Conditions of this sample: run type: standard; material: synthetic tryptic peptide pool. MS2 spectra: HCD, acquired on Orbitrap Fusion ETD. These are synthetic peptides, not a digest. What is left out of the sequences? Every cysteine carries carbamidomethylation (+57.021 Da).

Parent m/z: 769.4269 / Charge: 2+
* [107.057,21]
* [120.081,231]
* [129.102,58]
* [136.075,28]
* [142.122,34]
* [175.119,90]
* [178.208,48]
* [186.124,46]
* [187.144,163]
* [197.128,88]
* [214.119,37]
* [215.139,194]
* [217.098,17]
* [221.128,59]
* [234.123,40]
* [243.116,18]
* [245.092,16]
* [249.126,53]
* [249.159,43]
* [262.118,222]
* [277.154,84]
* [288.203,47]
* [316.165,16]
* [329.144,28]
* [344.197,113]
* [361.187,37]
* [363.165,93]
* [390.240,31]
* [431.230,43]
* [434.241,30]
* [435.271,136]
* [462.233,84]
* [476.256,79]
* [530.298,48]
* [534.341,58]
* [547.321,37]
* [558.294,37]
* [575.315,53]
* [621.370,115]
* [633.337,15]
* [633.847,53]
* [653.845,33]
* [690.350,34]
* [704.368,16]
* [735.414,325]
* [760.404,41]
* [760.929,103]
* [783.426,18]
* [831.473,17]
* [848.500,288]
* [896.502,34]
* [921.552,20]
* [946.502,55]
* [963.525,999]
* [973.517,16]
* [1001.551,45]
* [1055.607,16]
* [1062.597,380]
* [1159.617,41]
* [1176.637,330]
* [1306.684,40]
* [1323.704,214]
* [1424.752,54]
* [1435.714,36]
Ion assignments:
  175.119 y1 +R
  288.203 y2 +L
  435.271 y3 +F
  534.341 y4 +V
  621.370 y5 +S
  735.414 y6 +N
  848.500 y7 +L
  963.525 y8 +D
  1062.597 y9 +V
  1176.637 y10 +N
  1323.704 y11 +F
  1424.752 y12 +T
  215.139 b2 +IT
  476.256 b4 +FN
  575.315 b5 +V
  690.350 b6 +D
  831.473 y7-NH3
  946.502 y8-NH3
  1159.617 y10-NH3
  1306.684 y11-NH3
  653.845 y11-NH3^2+
  704.368 y12-NH3^2+
  197.128 b2-H2O
  344.197 b3-H2O
  558.294 b5-NH3
  187.144 a2
  547.321 a5
  186.124 internal-NV-CO
  214.119 internal-NV
  221.128 internal-TF-CO
  234.123 internal-FN-CO
  249.126 internal-TF
  262.118 internal-FN
  329.144 internal-NVD
  361.187 internal-FNV
  363.165 internal-TFN
  462.233 internal-TFNV
  120.081 Imm-F
Best hit: ITFNVDLNSVFLR
Posterior probability: 99%
Modifications: none
Mass error: +6.0 ppm
Share of listed intensity explained: 84%
Measured neutral mass: 1536.839 Da